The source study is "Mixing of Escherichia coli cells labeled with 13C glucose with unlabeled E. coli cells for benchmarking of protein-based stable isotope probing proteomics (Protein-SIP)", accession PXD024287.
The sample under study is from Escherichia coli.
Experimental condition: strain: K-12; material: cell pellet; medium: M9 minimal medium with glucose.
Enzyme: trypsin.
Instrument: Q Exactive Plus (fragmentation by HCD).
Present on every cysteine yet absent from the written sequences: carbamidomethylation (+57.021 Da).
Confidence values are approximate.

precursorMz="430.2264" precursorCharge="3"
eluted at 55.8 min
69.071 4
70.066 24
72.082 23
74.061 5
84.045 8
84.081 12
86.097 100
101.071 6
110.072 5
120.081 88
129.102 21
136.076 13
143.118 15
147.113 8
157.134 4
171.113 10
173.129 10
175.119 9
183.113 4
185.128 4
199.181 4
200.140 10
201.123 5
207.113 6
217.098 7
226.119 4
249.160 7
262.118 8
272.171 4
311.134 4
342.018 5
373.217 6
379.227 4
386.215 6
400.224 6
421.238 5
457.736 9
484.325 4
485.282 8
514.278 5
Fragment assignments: 175.119 (y1), 272.171 (y2), 386.215 (y3), 485.282 (y4), 400.224 (y7++), 457.736 (y8++), 514.278 (y9++), 262.118 (b2), 70.066 (P immonium), 72.082 (V immonium), 84.081 (K-NH3 immonium), 86.097 (L/I immonium), 120.081 (F immonium)
Sequence: FNIDADKVNPR
Conf.: 0.99
Modifications: none; Molecular formula: C56H89N17O18; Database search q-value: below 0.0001; Neutral mass: 1287.657 Da